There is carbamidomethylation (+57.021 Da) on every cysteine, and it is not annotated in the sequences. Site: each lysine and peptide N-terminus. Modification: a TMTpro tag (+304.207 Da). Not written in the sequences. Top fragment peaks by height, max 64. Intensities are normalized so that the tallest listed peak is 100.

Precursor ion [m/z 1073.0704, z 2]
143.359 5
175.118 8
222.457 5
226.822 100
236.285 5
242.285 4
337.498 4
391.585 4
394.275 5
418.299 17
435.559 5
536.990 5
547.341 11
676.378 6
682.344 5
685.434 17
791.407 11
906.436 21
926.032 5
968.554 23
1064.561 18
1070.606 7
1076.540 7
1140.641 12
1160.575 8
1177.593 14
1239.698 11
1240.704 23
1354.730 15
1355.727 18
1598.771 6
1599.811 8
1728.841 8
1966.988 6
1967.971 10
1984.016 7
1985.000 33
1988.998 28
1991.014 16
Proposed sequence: LEEDDVATPGEGQVLLR
Confidence: 99%
Alternatives: -
Modified residues: only the fixed ones; Chemical formula: C86[13C]7H154N22[15N]2O33; Explained intensity: 41%; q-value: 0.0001; Measured neutral mass: 2144.126 Da; Stretches of unproven order: P9-E11, G12-L16
Annotation:
143.359 5 n/a
175.118 8 y(1)
222.457 5 n/a
226.822 100 n/a
236.285 5 n/a
242.285 4 n/a
337.498 4 n/a
391.585 4 n/a
394.275 5 n/a
418.299 17 b(1)
435.559 5 n/a
536.990 5 n/a
547.341 11 b(2)
676.378 6 b(3)
682.344 5 n/a
685.434 17 y(6)
791.407 11 b(4)
906.436 21 b(5)
926.032 5 n/a
968.554 23 y(9)
1064.561 18 prec-NH3 2+
1070.606 7 n/a
1076.540 7 b(7)
1140.641 12 y(11)
1160.575 8 n/a
1177.593 14 b(8)
1239.698 11 y(12)
1240.704 23 n/a
1354.730 15 y(13)
1355.727 18 y(13) M+1
1598.771 6 y(15)
1599.811 8 n/a
1728.841 8 n/a
1966.988 6 n/a
1967.971 10 n/a
1984.016 7 n/a
1985.000 33 n/a
1988.998 28 n/a
1991.014 16 n/a

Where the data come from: The sample was digested using trypsin. Data acquired on Orbitrap Fusion Lumos.